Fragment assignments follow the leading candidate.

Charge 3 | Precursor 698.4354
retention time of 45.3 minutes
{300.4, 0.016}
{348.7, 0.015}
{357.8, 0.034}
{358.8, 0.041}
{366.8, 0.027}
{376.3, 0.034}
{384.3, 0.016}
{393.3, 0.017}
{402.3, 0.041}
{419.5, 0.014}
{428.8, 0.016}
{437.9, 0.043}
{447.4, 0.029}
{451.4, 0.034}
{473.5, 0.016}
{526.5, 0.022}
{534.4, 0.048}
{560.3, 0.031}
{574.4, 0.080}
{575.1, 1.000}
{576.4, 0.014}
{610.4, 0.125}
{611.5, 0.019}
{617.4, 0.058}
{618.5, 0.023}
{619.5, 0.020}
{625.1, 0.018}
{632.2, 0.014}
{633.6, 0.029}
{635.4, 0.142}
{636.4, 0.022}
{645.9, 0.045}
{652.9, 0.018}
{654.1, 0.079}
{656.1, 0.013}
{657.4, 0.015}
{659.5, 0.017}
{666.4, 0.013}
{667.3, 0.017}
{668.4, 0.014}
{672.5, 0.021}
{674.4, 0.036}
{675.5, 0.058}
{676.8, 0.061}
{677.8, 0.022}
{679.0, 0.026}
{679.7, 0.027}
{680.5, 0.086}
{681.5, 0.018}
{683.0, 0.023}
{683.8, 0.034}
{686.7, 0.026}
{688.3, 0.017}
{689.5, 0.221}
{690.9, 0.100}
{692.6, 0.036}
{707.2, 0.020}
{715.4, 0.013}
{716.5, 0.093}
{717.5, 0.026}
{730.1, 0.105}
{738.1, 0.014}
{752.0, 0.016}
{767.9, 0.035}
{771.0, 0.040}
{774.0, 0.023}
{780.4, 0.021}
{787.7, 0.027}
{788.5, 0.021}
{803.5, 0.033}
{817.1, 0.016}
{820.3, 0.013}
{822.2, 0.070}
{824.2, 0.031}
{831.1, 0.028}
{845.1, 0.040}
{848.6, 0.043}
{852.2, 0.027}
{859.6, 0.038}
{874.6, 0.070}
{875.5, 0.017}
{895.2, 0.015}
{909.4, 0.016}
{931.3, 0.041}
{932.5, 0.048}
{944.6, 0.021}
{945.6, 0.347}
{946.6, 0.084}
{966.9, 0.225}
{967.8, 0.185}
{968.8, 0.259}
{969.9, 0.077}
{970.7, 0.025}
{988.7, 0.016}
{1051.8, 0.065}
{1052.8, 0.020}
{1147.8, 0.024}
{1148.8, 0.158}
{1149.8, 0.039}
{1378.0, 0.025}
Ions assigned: y1 451.4, y4 1051.8, y4 2+ 526.5, y5 1148.8, y5 2+ 575.1, y6 2+ 610.4, y7 2+ 645.9, y9 2+ 730.1, y11 2+ 824.2, y12 2+ 859.6, b1 376.3, b2 447.4, b3 534.4, b4 635.4, b6 803.5, b6 2+ 402.3, b7 874.6, b7 2+ 437.9, b8 945.6, b12 2+ 822.2, b4-H2O 617.4, b4-H2O M+1 618.5, b4 M+1 636.4, b7 M+1 875.5, b8 M+1 946.6, y4 M+1 1052.8, y5 M+1 1149.8
Proposed sequence: [TMTpro]-AASTPAAAPPAK[TMTpro]K[TMTpro], probability 99%
Modifications: a TMTpro tag on the N-terminus, a TMTpro tag on K12 and a TMTpro tag on K13 | Formula: C76[13C]21H164N18[15N]6O25 | Bond coverage: 9 of 12 | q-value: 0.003 | Organism: Drosophila melanogaster | Measured neutral mass: 2092.284 Da

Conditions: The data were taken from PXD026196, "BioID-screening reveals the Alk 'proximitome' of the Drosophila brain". Origin (species): Drosophila melanogaster. Sample conditions: material: larval brain; extract: streptavidin pull-down of biotinylated proteins. The proteins underwent trypsin digestion. The mass spectrometer used was Orbitrap Fusion Lumos, with CID as the fragmentation method. Fragment masses are of low resolution, good to about 0.5 m/z.